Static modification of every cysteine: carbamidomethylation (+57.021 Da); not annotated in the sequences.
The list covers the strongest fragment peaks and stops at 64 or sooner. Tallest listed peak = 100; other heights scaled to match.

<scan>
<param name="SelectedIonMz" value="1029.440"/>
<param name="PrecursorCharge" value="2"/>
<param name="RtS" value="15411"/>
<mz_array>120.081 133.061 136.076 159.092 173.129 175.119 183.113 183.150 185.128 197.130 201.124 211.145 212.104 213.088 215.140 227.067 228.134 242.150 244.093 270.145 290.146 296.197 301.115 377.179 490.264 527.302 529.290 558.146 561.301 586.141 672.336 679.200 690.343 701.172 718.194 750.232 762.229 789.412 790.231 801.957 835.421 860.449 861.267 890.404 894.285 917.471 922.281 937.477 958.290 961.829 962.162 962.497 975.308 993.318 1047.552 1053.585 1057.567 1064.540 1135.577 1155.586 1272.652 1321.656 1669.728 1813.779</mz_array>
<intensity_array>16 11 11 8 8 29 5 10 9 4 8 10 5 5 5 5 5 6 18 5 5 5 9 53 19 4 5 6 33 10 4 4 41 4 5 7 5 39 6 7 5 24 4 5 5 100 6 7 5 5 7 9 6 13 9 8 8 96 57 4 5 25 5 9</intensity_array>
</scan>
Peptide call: QGSCGSCWAFGAVEAISDR, probability 90%
Modified residues: only the fixed ones
Elemental formula: C85H128N26O30S2
Theoretical neutral mass: 2056.8731 Da
Matched intensity: 66%
Bond coverage: 12 of 18
Organism: Homo sapiens
Order not shown by the fragments: Q1-C7
Ions assigned:
120.081,immonium F
159.092,immonium W
173.129,int. IS-CO
175.119,y1
183.113,int. IS-H2O
185.128,int. AI
201.124,int. IS
228.134,int. GAV
290.146,y2
377.179,y3
490.264,y4
561.301,y5
672.336,y6-H2O
690.343,y6
789.412,y7
860.449,y8
917.471,y9
1064.540,y10
1135.577,y11
1321.656,y12

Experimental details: Species sampled: Homo sapiens. Recorded for this sample: strain: RPE-1; material: cells. MS/MS fragmentation: HCD.